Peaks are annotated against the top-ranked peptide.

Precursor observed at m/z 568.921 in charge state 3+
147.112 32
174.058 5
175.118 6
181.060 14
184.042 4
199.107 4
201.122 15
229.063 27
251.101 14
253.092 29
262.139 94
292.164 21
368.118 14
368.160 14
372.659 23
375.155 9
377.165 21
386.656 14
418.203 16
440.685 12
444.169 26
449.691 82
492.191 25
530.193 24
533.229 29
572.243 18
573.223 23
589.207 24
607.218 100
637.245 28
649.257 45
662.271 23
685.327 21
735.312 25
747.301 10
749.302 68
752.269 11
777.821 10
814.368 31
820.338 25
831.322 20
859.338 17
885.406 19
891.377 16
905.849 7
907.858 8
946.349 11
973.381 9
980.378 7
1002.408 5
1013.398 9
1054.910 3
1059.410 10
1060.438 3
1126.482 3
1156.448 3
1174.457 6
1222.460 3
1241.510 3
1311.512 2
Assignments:
y1+	175.118
y6++	375.155
y3+	418.203
y4+	533.229
b5+	572.243
y5+	662.271
b6+	685.327
y6+	749.302
b7+	814.368
y7+	820.338
b8+	885.406
y8+	891.377
y9-H2O+	1002.408
Likeliest peptide: FHSAELEAASEDNER
Probability: 0.99
Next best: -
Chemical formula: C70H105N21O29; Monoisotopic mass: 1703.7387 Da; Matched intensity: 24%; Backbone bonds with an ion: 9 of 14; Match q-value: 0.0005; Residues whose order the peaks leave open: F1-E5, N13-E14

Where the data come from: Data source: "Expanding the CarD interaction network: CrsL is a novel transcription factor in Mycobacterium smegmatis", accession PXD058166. The sample derives from Mycolicibacterium smegmatis. The sample: material: cells; genotype: CarD-FLAG; treatment: anhydrotetracycline induction; dose: 1 ng/mL anhydrotetracycline; time: stationary phase (24 h); medium: Middlebrook 7H9 with 0.2% glycerol and 0.05% Tween 80; extract: anti-FLAG immunoprecipitation eluate. Protein digestion was performed with trypsin. Data were collected with HCD fragmentation on Orbitrap Fusion Lumos.